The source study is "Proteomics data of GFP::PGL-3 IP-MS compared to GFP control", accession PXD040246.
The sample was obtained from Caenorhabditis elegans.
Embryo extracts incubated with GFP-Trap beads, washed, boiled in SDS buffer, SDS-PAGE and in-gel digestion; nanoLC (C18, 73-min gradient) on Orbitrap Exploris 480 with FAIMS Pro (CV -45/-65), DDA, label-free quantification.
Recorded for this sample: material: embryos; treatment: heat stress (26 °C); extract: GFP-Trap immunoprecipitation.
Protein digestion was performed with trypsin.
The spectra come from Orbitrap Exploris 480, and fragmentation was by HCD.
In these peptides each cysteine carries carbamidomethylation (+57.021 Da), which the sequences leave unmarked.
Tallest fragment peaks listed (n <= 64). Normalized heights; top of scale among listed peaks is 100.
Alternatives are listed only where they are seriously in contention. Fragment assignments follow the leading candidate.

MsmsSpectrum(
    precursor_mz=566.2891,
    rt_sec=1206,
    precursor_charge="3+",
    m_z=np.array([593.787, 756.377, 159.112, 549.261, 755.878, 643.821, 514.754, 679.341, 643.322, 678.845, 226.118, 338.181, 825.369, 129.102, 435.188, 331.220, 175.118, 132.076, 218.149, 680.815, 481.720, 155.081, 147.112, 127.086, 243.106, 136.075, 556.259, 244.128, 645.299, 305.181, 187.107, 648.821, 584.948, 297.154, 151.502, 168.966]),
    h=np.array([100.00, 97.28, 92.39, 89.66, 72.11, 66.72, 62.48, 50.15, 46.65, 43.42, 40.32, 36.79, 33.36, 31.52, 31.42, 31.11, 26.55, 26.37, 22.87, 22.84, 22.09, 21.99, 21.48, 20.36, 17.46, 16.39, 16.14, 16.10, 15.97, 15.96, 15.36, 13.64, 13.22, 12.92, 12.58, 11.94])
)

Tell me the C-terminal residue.
Arginine (R)

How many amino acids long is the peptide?
The peptide is 17 residues long.

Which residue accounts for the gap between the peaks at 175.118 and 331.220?
Gap: 156.102 | Match: arginine (R) | Residue mass: 156.101

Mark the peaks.
internal GP-28 = 127.086; internal GP = 155.081; a2 = 159.112; y1 = 175.118; b2 = 187.107; b3-18 = 226.118; b3 = 244.128; y2 = 331.220; y9^2 = 514.754; internal HFDR = 556.259; y11^2 = 593.787; y12^2 = 643.322; y12^2 isotope = 643.821; y13^2 = 678.845; y13^2 isotope = 679.341; y15^2 = 755.878; y15^2 isotope = 756.377

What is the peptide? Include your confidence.
SVGPAVSAPSGGHFDRR
P(correct): 0.99

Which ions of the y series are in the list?
y1, y2, y9, y11, y12, y13 and y15.